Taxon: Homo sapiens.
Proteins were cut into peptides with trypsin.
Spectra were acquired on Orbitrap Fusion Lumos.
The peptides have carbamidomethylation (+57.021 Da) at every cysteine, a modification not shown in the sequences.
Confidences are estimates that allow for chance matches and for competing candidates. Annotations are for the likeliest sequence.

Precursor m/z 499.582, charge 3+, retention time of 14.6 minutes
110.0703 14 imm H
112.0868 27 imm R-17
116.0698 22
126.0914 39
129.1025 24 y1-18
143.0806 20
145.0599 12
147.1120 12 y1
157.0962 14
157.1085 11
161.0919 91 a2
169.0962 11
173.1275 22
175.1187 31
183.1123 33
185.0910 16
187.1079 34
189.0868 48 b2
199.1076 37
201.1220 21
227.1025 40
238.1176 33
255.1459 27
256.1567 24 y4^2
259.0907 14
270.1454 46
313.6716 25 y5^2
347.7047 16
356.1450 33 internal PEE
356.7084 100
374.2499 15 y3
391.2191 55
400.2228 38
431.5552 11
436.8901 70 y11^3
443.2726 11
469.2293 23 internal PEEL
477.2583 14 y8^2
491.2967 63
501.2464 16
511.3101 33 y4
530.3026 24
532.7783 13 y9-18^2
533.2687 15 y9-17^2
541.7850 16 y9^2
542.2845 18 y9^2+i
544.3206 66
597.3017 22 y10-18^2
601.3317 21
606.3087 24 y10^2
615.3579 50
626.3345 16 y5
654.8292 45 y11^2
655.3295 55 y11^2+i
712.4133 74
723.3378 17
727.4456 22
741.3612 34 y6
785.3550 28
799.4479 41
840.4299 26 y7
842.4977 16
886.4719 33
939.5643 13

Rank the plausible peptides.
TSPEELVN[Deamidated]DHARK
Confidence: 99%
Other contenders: none found